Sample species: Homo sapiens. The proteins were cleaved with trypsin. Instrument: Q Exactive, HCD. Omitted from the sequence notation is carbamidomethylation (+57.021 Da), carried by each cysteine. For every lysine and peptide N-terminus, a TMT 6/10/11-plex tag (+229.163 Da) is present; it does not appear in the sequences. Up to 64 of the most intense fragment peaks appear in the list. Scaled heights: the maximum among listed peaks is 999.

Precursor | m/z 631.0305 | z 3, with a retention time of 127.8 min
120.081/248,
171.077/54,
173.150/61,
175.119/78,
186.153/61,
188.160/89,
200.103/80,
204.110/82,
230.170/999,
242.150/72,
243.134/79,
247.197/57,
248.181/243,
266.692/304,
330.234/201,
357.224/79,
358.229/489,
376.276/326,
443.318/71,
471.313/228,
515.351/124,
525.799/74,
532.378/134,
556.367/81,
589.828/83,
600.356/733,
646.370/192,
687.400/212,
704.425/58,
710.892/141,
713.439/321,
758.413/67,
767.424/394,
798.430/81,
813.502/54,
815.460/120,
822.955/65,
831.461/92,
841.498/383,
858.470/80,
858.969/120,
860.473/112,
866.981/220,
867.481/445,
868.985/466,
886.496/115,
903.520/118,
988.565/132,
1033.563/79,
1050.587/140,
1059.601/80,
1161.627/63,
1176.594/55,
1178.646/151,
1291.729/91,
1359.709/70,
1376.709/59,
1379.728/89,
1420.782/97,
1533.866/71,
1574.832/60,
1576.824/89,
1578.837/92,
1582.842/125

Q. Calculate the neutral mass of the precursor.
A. The value is 1890.070 Da, the product of (m/z − 1.00728) and 3.

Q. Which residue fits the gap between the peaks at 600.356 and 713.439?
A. Delta = 113.083; match: leucine or isoleucine (L/I) (residue mass 113.084).

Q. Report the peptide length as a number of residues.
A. A total of 12 residues.

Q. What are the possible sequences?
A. QIEIQFAQGDRK
Estimated probability: 99%

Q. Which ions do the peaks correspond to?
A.
- imm. F, 120.08
- int(AQ), 200.10
- cleaved tag, 230.17
- int(IQ), 242.15
- int(IE), 243.13
- y2++, 266.69
- a1, 330.23
- b1, 358.23
- y1, 376.28
- a2, 443.32
- b2, 471.31
- y2-NH3, 515.35
- y7++, 525.80
- y2, 532.38
- y8++, 589.83
- b3, 600.36
- y9++, 646.37
- y4-NH3, 687.40
- y4, 704.43
- y10++, 710.89
- b4, 713.44
- b11++, 758.41
- a5, 813.50
- y5-NH3, 815.46
- b5, 841.50
- y6-NH3, 886.50
- y6, 903.52
- b6, 988.57
- y7-NH3, 1033.56
- y7, 1050.59
- b7, 1059.60
- y8-NH3, 1161.63
- y8, 1178.65
- y9, 1291.73
- b10, 1359.71
- y10, 1420.78
- y11, 1533.87